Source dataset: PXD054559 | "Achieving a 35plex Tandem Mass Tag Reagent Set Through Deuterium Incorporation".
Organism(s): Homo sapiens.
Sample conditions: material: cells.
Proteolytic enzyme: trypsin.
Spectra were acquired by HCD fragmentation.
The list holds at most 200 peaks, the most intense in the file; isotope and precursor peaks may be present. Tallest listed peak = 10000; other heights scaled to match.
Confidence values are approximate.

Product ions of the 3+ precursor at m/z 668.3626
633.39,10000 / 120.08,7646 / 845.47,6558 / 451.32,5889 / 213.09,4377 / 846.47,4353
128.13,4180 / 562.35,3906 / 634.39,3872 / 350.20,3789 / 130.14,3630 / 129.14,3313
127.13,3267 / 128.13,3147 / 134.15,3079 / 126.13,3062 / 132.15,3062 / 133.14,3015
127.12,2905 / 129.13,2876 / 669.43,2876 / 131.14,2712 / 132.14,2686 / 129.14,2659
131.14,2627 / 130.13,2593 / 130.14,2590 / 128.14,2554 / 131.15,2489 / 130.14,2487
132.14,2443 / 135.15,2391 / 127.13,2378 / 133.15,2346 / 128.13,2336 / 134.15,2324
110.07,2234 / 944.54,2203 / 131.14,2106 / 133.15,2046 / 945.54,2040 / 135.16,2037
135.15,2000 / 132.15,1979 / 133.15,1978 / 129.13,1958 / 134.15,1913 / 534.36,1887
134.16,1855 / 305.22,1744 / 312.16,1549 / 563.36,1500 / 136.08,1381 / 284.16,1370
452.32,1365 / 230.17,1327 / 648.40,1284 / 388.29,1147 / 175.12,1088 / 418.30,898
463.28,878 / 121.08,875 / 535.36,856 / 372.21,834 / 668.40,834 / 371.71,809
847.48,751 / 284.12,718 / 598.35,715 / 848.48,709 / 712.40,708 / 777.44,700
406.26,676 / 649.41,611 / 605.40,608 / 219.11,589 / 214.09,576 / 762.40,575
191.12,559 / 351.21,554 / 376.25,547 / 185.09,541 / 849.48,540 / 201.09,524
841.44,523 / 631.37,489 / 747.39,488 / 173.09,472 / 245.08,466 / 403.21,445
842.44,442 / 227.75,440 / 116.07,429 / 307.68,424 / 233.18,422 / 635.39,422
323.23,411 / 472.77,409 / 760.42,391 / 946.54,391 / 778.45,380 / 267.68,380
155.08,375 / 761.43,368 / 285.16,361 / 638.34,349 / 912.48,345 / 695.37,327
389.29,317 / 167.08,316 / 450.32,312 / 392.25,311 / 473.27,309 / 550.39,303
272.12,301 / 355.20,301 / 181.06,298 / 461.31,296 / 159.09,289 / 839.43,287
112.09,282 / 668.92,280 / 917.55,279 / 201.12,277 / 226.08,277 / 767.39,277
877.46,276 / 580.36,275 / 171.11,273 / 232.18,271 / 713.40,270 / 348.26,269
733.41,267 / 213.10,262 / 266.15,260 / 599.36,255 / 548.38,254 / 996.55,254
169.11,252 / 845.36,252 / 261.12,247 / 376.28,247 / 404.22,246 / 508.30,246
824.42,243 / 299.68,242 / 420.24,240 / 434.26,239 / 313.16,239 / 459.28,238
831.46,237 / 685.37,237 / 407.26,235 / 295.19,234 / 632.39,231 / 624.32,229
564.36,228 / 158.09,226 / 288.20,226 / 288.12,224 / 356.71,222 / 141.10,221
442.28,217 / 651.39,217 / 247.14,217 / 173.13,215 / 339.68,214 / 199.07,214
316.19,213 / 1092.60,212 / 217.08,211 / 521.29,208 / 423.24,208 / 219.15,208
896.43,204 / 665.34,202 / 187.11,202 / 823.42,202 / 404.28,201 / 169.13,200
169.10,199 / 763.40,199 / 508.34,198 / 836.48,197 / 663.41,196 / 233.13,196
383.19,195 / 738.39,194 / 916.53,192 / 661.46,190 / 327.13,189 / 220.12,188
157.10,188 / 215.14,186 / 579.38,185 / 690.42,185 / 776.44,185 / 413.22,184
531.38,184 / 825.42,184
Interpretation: (tmtpro)-TGVAPDVFAENM(ox)K(tmtpro)
Match probability: 99%
PTMs: a TMTpro tag on the N-terminus, oxidation on M12 and a TMTpro tag on K13
Chemical formula: C76[13C]14H145N17[15N]4O27S
Calculated monoisotopic mass: 2002.0691 Da
Precursor error: -1.5 ppm
Explained intensity: 80%
Source protein: Hydroxymethylglutaryl-CoA synthase, cytoplasmic (HMGCS1, Q01581)
Precursor neutral mass: 2002.066 Da
Stretches of unproven order: P5-D6
Identified fragments: imm F (120.08) | imm F isotope (121.08) | tag reporter (126.13) | tag reporter (127.12) | tag reporter (127.13) | tag reporter (127.13) | tag reporter (128.13) | tag reporter (128.13) | tag reporter (128.13) | tag reporter (128.14) | tag reporter (129.13) | tag reporter (129.13) | tag reporter (129.14) | tag reporter (129.14) | tag reporter (130.13) | tag reporter (130.14) | tag reporter (130.14) | tag reporter (130.14) | tag reporter (131.14) | tag reporter (131.14) | tag reporter (131.14) | tag reporter (131.15) | tag reporter (132.14) | tag reporter (132.14) | tag reporter (132.15) | tag reporter (132.15) | tag reporter (133.14) | tag reporter (133.15) | tag reporter (133.15) | tag reporter (133.15) | tag reporter (134.15) | tag reporter (134.15) | tag reporter (134.15) | tag reporter (134.16) | tag reporter (135.15) | tag reporter (135.15) | tag reporter (135.16) | int(AP-CO) (141.10) | int(GV) (157.10) | int(AP) (169.10) | int(VA) (171.11) | int(AE-CO) (173.09) | int(PD-CO) (185.09) | int(FA-CO) (191.12) | int(AE) (201.09) | int(PD) (213.09) | int(PD) isotope (214.09) | int(FA) (219.11) | int(VF-CO) (219.15) | int(FA) isotope (220.12) | int(VF) (247.14) | y2-CH4SO++ (267.68) | int(APD) (284.12) | y2++ (299.68) | cleaved tag (305.22) | int(PDV) (312.16) | int(PDV) isotope (313.16) | y3++ (356.71) | int(VAPD) (383.19) | b1 (406.26) | b1 isotope (407.26) | y1 (451.32) | y1 isotope (452.32) | b2 (463.28) | a3 (534.36) | a3 isotope (535.36) | b3 (562.35) | b3 isotope (563.36) | b3 2nd isotope (564.36) | y2 (598.35) | y2 isotope (599.36) | a4 (605.40) | b4 (633.39) | b4 isotope (634.39) | b4 2nd isotope (635.39) | y3-CH4SO (648.40) | y3-CH4SO isotope (649.41) | y3-NH3 (695.37) | y3 (712.40) | y3 isotope (713.40) | y11-NH3++ (762.40) | y4-CH4SO (777.44) | y4-CH4SO isotope (778.45) | y4-NH3 (824.42) | y4-NH3 isotope (825.42) | y4 (841.44) | y4 isotope (842.44) | b6 (845.47) | b6 isotope (846.47) | b6 2nd isotope (847.48) | y5-CH4SO (848.48) | y5-CH4SO isotope (849.48) | y5 (912.48) | b7 (944.54) | b7 isotope (945.54) | b7 2nd isotope (946.54)